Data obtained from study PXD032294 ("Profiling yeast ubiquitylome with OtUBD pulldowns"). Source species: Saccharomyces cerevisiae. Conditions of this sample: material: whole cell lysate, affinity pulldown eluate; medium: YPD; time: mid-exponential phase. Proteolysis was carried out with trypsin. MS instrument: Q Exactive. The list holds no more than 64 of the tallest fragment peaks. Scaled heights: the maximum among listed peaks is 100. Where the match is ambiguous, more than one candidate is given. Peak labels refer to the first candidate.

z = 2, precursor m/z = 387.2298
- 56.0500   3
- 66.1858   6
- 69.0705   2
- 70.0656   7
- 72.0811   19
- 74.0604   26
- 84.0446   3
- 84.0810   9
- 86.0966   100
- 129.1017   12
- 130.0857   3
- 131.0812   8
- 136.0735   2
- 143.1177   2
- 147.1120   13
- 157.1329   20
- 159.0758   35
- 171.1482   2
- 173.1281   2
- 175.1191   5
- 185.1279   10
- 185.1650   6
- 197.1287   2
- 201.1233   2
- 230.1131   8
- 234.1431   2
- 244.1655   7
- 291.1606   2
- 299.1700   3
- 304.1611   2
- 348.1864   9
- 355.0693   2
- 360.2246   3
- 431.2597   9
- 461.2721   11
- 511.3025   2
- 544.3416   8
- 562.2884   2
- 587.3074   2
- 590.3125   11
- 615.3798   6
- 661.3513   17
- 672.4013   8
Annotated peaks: imm(V) = 72.0811 | a1 = 74.0604 | imm(K-17) = 84.0810 | imm(L/I) = 86.0966 | y1-18 = 129.1017 | y1-17 = 130.0857 | a2 = 131.0812 | y1 = 147.1120 | internal AL-28 = 157.1329 | b2 = 159.0758 | internal AL = 185.1279 | b3 = 230.1131 | internal LAN = 299.1700 | y3 = 360.2246 | y4 = 431.2597 | y5 = 544.3416 | y6 = 615.3798 | y7 = 672.4013
Match: TGALANVK
Conf.: 99%
Modified residues: none | Precursor mass error: +1.0 ppm | Organism: Saccharomyces cerevisiae | Order taken from the database: N6-V7